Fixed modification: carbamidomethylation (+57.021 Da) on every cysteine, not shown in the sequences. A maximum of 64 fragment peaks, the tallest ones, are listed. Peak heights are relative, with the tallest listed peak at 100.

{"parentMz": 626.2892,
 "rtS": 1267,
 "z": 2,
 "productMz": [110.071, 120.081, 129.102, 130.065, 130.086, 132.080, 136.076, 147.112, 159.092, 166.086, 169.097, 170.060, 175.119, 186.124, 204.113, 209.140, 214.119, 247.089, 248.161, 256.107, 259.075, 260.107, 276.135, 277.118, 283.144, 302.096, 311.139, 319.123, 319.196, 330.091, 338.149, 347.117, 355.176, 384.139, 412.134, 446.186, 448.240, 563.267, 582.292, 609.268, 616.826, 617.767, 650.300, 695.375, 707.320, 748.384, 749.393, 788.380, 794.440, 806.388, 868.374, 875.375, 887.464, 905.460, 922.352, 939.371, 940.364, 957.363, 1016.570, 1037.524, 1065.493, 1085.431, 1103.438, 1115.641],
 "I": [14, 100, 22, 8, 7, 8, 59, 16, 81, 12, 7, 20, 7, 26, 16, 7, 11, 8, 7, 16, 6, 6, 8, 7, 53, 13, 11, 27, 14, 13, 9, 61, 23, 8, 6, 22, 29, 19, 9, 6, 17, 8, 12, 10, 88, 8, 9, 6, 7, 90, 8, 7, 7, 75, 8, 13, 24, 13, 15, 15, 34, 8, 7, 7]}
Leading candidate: WCVVGSN[Deamidated]EATK
Confidence: 0.99
Mods: deamidation on N7 | Molecular formula: C53H82N14O19S | Monoisotopic mass: 1250.5601 Da | Cleavages seen: 10 of 10 | Measured neutral mass: 1250.564 Da
Fragment annotation: y1-H2O 129.10 | y1-NH3 130.09 | y1 147.11 | imm W 159.09 | y2 248.16 | int CV 260.11 | a2 319.12 | y3 319.20 | b2 347.12 | b3 446.19 | y4 448.24 | y5 563.27 | p-NH3++ 617.77 | y6 650.30 | y7 707.32 | y8-H2O 788.38 | y8 806.39 | y9 905.46 | y10 1065.49

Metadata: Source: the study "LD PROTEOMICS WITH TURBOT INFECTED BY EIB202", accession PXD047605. Sample source (organism): Scophthalmus maximus. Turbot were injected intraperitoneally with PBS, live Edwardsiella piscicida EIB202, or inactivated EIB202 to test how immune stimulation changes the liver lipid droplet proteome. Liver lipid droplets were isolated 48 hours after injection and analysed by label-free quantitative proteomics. Sample conditions: material: liver lipid droplets; time: 48 hours post-injection; treatment: PBS injection (control). Protease for the digest: trypsin. Instrument: Q Exactive HF (fragmentation by HCD).